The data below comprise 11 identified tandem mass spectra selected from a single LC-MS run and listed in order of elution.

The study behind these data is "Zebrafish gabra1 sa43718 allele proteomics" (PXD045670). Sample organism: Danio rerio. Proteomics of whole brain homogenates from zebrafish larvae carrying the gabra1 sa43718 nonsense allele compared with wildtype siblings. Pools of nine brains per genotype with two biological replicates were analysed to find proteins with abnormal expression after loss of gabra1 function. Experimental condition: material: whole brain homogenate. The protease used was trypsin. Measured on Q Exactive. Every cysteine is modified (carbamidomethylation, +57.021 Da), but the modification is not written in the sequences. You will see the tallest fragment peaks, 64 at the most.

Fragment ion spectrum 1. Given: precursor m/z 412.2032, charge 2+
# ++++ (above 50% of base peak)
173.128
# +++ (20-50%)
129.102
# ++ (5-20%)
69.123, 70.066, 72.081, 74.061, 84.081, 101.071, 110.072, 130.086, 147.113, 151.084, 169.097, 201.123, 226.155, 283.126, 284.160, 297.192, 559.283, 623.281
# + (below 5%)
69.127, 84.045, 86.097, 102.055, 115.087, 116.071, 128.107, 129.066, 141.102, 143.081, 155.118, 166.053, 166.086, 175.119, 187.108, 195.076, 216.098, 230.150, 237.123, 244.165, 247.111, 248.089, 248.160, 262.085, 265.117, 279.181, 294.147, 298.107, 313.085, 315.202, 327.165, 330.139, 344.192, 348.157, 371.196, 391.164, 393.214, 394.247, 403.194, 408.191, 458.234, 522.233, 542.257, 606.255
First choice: TVTNNM[Oxidation]K
Chance of being right: 0.99
Mods: oxidation on M6 | Bond coverage: 5 of 6 | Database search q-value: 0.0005 | Source protein: Tropomyosin alpha-1 chain (tpma, P13104) | Location: 199-205 | Organism: Danio rerio
Assigned peaks: 147.113: y1 +K | 294.147: y2 +M[Oxidation] | 408.191: y3 +N | 522.233: y4 +N | 623.281: y5 +T | 201.123: b2 +TV | 129.102: y1-H2O | 130.086: y1-NH3 | 230.150: y2-CH4SO | 344.192: y3-CH4SO | 391.164: y3-NH3 | 458.234: y4-CH4SO | 559.283: y5-CH4SO | 606.255: y5-NH3 | 284.160: b3-H2O | 74.061: a1 | 173.128: a2 | 403.194: p-H2O²⁺ | 216.098: internal TN | 262.085: internal NM[Oxidation] | 330.139: internal TNN | 72.081: V immonium | 84.081: K-NH3 immonium

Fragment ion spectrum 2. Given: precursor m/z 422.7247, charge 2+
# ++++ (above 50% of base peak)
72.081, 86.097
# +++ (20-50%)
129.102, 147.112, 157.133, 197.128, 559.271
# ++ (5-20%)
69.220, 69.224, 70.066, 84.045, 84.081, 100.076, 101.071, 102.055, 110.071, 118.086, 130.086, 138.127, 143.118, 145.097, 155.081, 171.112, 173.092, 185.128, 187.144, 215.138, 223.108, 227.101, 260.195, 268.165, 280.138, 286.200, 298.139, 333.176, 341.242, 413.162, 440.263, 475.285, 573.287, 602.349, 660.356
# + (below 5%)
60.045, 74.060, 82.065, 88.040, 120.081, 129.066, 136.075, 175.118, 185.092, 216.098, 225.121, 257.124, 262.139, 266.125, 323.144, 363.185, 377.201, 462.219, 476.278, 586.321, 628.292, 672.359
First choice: ATLPEADK
Chance of being right: 0.99
Mods: none | Bond coverage: 6 of 7 | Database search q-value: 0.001
Assigned peaks: 147.112: y1 +K | 262.139: y2 +D | 333.176: y3 +A | 462.219: y4 +E | 559.271: y5 +P | 280.138: y5²⁺ | 672.359: y6 +L | 173.092: b2 +AT | 129.102: y1-H2O | 130.086: y1-NH3 | 155.081: b2-H2O | 268.165: b3-H2O | 145.097: a2 | 298.139: internal PEA | 413.162: internal PEAD | 70.066: P immonium | 74.060: T immonium | 84.045: E-H2O immonium | 84.081: K-NH3 immonium | 86.097: L/I immonium | 88.040: D immonium | 102.055: E immonium

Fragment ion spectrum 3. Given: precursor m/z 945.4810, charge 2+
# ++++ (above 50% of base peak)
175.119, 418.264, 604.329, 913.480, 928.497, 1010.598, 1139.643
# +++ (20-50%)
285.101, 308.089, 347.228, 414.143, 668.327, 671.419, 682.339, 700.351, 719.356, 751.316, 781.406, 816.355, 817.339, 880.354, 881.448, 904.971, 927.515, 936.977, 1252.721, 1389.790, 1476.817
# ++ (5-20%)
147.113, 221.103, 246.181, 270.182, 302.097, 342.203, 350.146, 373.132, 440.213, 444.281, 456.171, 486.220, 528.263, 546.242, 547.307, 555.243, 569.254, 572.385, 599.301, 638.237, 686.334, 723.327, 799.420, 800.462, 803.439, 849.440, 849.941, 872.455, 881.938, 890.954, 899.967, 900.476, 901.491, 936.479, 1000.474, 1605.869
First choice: M[Oxidation]HESHLEPIEARPLSK
Chance of being right: 0.99
Mods: oxidation on M1 | Bond coverage: 11 of 15 | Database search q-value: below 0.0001 | Source protein: Amino acid transporter (slc1a2b, A0A8N7UZX7) | Location: 10-25 | Organism: Danio rerio
Assigned peaks: 147.113: y1 +K | 347.228: y3 +LS | 444.281: y4 +P | 671.419: y6 +AR | 800.462: y7 +E | 1010.598: y9 +PI | 1139.643: y10 +E | 1252.721: y11 +L | 1389.790: y12 +H | 1476.817: y13 +S | 1605.869: y14 +E | 803.439: y14²⁺ | 285.101: b2 +M[Oxidation]H | 414.143: b3 +E | 638.237: b5 +SH | 751.316: b6 +L | 880.354: b7 +E | 221.103: b2-CH4SO | 350.146: b3-CH4SO | 723.327: a6 | 913.480: p-CH4SO²⁺ | 936.479: p-H2O²⁺ | 936.977: p-NH3²⁺

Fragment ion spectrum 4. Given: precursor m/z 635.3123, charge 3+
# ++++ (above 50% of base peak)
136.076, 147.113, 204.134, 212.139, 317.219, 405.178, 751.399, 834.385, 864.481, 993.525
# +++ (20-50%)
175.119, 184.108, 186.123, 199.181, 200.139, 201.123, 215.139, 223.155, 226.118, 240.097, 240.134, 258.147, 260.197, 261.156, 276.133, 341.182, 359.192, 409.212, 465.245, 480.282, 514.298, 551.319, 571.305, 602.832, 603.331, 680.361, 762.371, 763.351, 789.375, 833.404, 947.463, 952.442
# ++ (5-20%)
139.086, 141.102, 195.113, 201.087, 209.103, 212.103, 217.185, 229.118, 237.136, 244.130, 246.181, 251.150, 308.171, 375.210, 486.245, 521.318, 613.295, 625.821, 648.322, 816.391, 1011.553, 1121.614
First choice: AKEELEQELADKEDEK
Chance of being right: 0.90
Mods: none | Bond coverage: 7 of 15 | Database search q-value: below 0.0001 | Source protein: Troponin I type 1b (Skeletal, slow) (tnni1b, Q5PR62) | Location: 26-41 | Organism: Danio rerio
Assigned peaks: 147.113: y1 +K | 648.322: y5 | 763.351: y6 +D | 834.385: y7 +A | 947.463: y8 +L | 200.139: b2 +AK | 571.305: b5 +EEL | 258.147: y2-H2O
Apparently also in the isolation window: M[Oxidation]KEIAEAYLGK (2+, m/z 634.83): 204.134: y2 | 317.219: y3 | 405.178: b3 | 480.282: y4 | 551.319: y5 | 680.361: y6 | 751.399: y7 | 864.481: y8 | 952.442: b8 | 993.525: y9 | 1121.614: y10

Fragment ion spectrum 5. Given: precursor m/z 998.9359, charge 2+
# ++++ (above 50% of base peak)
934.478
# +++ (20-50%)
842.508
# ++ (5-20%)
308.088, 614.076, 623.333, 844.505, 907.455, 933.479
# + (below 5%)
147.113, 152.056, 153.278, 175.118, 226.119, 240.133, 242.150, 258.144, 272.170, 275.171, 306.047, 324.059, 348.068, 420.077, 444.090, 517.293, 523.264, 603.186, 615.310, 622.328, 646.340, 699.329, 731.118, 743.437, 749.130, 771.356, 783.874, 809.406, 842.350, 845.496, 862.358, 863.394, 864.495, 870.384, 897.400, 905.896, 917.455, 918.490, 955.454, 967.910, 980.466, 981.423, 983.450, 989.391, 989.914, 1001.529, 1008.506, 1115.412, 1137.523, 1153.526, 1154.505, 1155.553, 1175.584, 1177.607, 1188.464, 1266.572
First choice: ADEDGDKEEAQYEELQK
Chance of being right: 0.90
Mods: none | Bond coverage: 11 of 16 | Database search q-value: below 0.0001 | Source protein: Hsp90 co-chaperone Cdc37 (cdc37, Q7ZV56) | Location: 348-364 | Organism: Danio rerio
Assigned peaks: 147.113: y1 +K | 275.171: y2 +Q | 517.293: y4 +EL | 646.340: y5 +E | 809.406: y6 +Y | 1008.506: y8 +AQ | 1137.523: y9 +E | 1266.572: y10 +E | 783.874: y13²⁺ +GDK | 905.896: y15²⁺ +ED | 603.186: b6 | 1188.464: b11 | 258.144: y2-NH3 | 897.400: y15-NH3²⁺ | 989.914: p-H2O²⁺

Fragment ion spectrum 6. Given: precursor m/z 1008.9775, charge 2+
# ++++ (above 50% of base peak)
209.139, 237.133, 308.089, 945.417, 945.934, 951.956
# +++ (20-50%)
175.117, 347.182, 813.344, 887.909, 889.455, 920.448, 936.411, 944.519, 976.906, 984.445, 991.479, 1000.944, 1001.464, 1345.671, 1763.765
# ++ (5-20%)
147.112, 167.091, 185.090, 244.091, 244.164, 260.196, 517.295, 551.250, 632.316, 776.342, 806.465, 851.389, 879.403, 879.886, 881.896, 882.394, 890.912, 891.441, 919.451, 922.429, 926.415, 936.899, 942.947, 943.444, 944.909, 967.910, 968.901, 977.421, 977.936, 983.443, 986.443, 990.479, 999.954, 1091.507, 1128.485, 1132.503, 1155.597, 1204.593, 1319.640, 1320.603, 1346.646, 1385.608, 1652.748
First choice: HVQGEFDISDKEDQEIK
Chance of being right: 0.99
Mods: none | Bond coverage: 11 of 16 | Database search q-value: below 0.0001 | Source protein: Titin isoform X1 (ttn.2, A0AC58GHF7) | Location: 30642-30658 | Organism: Danio rerio
Assigned peaks: 147.112: y1 +K | 260.196: y2 +I | 517.295: y4 +QE | 632.316: y5 +D | 889.455: y7 +KE | 1091.507: y9 +SD | 1204.593: y10 +I | 1319.640: y11 +D | 1652.748: y14 +GEF | 890.912: y15²⁺ +Q | 237.133: b2 +HV | 551.250: b5 +QGE | 813.344: b7 +FD | 926.415: b8 +I | 1128.485: b10 +SD | 1385.608: b12 +KE | 1763.765: y15-NH3 | 881.896: y15-H2O²⁺ | 882.394: y15-NH3²⁺ | 347.182: b3-H2O | 209.139: a2 | 999.954: p-H2O²⁺

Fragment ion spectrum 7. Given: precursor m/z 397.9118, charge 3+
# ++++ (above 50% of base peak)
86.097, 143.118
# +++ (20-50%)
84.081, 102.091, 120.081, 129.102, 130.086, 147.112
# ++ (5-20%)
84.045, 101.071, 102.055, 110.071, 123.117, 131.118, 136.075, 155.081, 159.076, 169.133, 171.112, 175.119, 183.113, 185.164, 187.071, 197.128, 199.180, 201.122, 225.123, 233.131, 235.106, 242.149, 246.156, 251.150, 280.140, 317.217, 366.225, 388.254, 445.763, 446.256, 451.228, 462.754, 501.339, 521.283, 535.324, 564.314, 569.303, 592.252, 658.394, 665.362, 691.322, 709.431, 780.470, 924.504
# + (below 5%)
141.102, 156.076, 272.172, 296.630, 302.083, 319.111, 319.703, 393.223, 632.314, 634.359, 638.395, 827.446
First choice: AVLQAAHIAGLK
Chance of being right: 0.99
Mods: none | Bond coverage: 8 of 11 | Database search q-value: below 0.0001 | Source protein: Hypoxia up-regulated protein 1 (hyou1, Q7ZUW2) | Location: 179-190 | Organism: Danio rerio
Assigned peaks: 147.112: y1 +K | 317.217: y3 +GL | 388.254: y4 +A | 501.339: y5 +I | 638.395: y6 +H | 319.703: y6²⁺ | 709.431: y7 +A | 780.470: y8 +A | 171.112: b2 +AV | 129.102: y1-H2O | 130.086: y1-NH3 | 446.256: y9-NH3²⁺ | 143.118: a2 | 242.149: internal LQ | 251.150: internal HI | 280.140: internal AAH | 393.223: internal AAHI | 84.045: Q-NH3 immonium | 84.081: K-NH3 immonium | 86.097: L/I immonium | 101.071: Q immonium | 110.071: H immonium

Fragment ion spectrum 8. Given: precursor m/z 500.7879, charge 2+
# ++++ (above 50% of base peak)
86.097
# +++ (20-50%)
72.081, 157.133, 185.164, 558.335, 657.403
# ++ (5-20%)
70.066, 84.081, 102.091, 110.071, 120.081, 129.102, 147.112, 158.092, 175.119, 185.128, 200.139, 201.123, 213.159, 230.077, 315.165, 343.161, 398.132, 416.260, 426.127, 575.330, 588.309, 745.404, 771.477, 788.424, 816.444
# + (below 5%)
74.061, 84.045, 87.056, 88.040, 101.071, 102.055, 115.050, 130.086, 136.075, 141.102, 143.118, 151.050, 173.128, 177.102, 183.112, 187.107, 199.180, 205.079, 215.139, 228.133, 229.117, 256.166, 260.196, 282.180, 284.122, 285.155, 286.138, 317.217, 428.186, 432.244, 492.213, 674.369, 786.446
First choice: ALAALEDGLK
Chance of being right: 0.99
Mods: none | Bond coverage: 7 of 9 | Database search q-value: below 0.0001 | Source protein: Alanine--glyoxylate aminotransferase (agxtb, Q6PHK4) | Location: 407-416 | Organism: Danio rerio
Assigned peaks: 147.112: y1 +K | 260.196: y2 +L | 317.217: y3 +G | 432.244: y4 +D | 674.369: y6 +LE | 745.404: y7 +A | 816.444: y8 +A | 185.128: b2 +AL | 256.166: b3 +A | 129.102: y1-H2O | 130.086: y1-NH3 | 157.133: a2 | 286.138: internal DGL | 84.045: E-H2O immonium | 84.081: K-NH3 immonium | 86.097: L/I immonium | 88.040: D immonium | 102.055: E immonium

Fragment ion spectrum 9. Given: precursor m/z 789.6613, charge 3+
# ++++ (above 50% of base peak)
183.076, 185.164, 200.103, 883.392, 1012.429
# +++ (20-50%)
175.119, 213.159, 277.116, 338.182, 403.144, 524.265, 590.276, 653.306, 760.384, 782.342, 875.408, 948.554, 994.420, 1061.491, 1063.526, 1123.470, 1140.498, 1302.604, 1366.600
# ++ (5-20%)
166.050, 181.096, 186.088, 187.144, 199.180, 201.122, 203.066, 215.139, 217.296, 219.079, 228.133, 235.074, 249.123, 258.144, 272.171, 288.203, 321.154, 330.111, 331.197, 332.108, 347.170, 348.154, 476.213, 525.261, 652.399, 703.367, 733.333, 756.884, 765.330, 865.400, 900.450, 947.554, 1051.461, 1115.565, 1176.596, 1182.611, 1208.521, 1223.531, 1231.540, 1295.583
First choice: AQFEAM[Oxidation]ANSNM[Oxidation]QETEEWYR
Chance of being right: 0.99
Mods: oxidation on M6 and oxidation on M11 | Bond coverage: 12 of 18 | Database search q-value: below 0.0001 | Source protein: Glial fibrillary acidic protein (gfap, Q58EE9) | Location: 252-270 | Organism: Danio rerio
Assigned peaks: 175.119: y1 +R | 338.182: y2 +Y | 524.265: y3 +W | 653.306: y4 +E | 782.342: y5 +E | 883.392: y6 +T | 1012.429: y7 +E | 1140.498: y8 +Q | 200.103: b2 +AQ | 347.170: b3 +F | 476.213: b4 +E | 765.330: b7 +AM[Oxidation]A | 321.154: y2-NH3 | 865.400: y6-H2O | 994.420: y7-H2O | 1123.470: y8-NH3 | 1223.531: y9-CH4SO | 183.076: b2-NH3 | 186.088: internal AN | 219.079: internal AM[Oxidation] | 249.123: internal FE-CO | 277.116: internal FE | 348.154: internal FEA
Apparently also in the isolation window: SDEAIYDVAFHPSK (2+, m/z 789.87): 203.066: b2 | 331.197: y3 | 332.108: b3 | 403.144: b4 | 900.450: y8 | 1063.526: y9 | 1176.596: y10

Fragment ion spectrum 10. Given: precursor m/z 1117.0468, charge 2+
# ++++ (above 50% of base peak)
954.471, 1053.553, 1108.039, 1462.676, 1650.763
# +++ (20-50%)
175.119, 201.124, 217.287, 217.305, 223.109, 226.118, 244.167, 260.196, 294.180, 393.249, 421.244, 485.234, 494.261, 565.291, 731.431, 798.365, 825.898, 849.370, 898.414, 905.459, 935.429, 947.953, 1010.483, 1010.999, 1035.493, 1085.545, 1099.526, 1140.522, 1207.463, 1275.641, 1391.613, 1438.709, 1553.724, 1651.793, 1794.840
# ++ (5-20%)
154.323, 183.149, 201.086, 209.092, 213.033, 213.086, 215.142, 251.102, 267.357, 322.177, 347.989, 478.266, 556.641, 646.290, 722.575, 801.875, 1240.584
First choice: EPIVGSPDYGKDEDSAEALLK
Chance of being right: 0.90
Mods: none | Bond coverage: 7 of 20 | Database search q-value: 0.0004 | Source protein: Spectrin alpha chain, non-erythrocytic 1 (sptan1, A0A8M9PQF2) | Location: 910-930 | Organism: Danio rerio
Assigned peaks: 260.196: y2 +LK | 731.431: y7 | 1275.641: y12 | 1438.709: y13 +Y | 1553.724: y14 +D | 825.898: y15²⁺ +P | 1794.840: y17 +GS | 209.092: b2-H2O | 322.177: b3-H2O | 421.244: b4-H2O | 478.266: b5-H2O | 565.291: b6-H2O | 1240.584: b12-H2O | 1035.493: b20-NH3²⁺ | 1108.039: p-H2O²⁺

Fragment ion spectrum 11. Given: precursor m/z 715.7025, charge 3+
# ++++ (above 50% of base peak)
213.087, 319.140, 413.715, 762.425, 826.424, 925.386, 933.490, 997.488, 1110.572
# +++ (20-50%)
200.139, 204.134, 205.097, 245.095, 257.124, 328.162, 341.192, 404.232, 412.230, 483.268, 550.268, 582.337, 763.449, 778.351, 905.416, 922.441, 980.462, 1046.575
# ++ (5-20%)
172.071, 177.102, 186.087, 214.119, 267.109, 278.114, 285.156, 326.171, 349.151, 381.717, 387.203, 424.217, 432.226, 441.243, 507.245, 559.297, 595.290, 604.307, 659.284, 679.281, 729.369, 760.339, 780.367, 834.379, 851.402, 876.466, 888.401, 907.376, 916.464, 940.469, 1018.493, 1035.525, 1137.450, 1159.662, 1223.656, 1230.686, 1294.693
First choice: FGNLYNAAAILGNPM[Oxidation]VAAHGK
Chance of being right: 0.99
Mods: oxidation on M15 | Bond coverage: 17 of 20 | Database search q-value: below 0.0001 | Source protein: Embryonic 1 beta-globin (hbbe1.3, O93548) | Location: 46-66 | Organism: Danio rerio
Assigned peaks: 204.134: y2 +GK | 341.192: y3 +H | 412.230: y4 +A | 483.268: y5 +A | 582.337: y6 +V | 729.369: y7 +M[Oxidation] | 826.424: y8 +P | 413.715: y8²⁺ | 940.469: y9 +N | 997.488: y10 +G | 1110.572: y11 +L | 1223.656: y12 +I | 1294.693: y13 +A | 205.097: b2 +FG | 319.140: b3 +N | 432.226: b4 +L | 595.290: b5 +Y | 780.367: b7 +NA | 851.402: b8 +A | 922.441: b9 +A | 1035.525: b10 +I | 762.425: y8-CH4SO | 381.717: y8-CH4SO²⁺ | 876.466: y9-CH4SO | 933.490: y10-CH4SO | 980.462: y10-NH3 | 1046.575: y11-CH4SO | 1159.662: y12-CH4SO | 834.379: b8-NH3 | 905.416: b9-NH3 | 1018.493: b10-NH3 | 177.102: a2 | 404.232: a4 | 172.071: internal GN | 186.087: internal NA | 214.119: internal AAA | 245.095: internal PM[Oxidation] | 257.124: internal NAA | 278.114: internal YN | 285.156: internal GNL | 328.162: internal NAAA | 349.151: internal YNA